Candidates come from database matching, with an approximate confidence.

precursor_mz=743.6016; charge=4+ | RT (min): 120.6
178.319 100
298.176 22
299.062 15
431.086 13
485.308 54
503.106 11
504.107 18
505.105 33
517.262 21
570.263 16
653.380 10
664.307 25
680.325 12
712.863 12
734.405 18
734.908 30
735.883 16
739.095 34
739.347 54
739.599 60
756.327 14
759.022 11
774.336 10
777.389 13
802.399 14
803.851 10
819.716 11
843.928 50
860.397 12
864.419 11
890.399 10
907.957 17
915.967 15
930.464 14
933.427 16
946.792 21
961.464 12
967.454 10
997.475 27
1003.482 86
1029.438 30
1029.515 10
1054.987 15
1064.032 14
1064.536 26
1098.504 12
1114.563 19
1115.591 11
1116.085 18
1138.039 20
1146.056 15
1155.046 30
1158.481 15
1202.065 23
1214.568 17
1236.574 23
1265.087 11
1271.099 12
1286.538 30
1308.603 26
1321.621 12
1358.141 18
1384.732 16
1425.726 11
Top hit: EQGTHEGC(+57.02)IEQVYGLFKDSLYGSEPK [99%]
Chemical formula: C130H195N33O45S
Mass error: +2.3 ppm
Cleavages seen: 15 of 25
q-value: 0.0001
Observed mass: 2970.377 Da
Fragment ions: 517.26 is y5, 570.26 is c5, 664.31 is z6, 680.33 is y6, 712.86 is z13(2+), 739.10 is parent-18(4+), 739.35 is parent-17(4+), 739.60 is parent-17(4+) iso1, 756.33 is c7, 777.39 is z7, 802.40 is y14(2+), 843.93 is z15(2+), 864.42 is z8, 907.96 is z16(2+), 915.97 is y16(2+), 933.43 is c16(2+), 997.48 is c17(2+), 1029.44 is c9, 1054.99 is c18(2+), 1098.50 is c19(2+), 1155.05 is c20(2+), 1158.48 is c10, 1202.07 is z21(2+), 1236.57 is c21(2+), 1265.09 is c22(2+), 1286.54 is c11, 1308.60 is c23(2+), 1425.73 is z13+1

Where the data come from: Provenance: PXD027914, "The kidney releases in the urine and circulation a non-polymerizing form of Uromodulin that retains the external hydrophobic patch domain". Experimental condition: organism: Homo sapiens; method: Orbitrap Fusion Lumos, trypsin digest, EThcD. Proteolytic enzyme: trypsin. Tandem mass spectra were obtained by EThcD.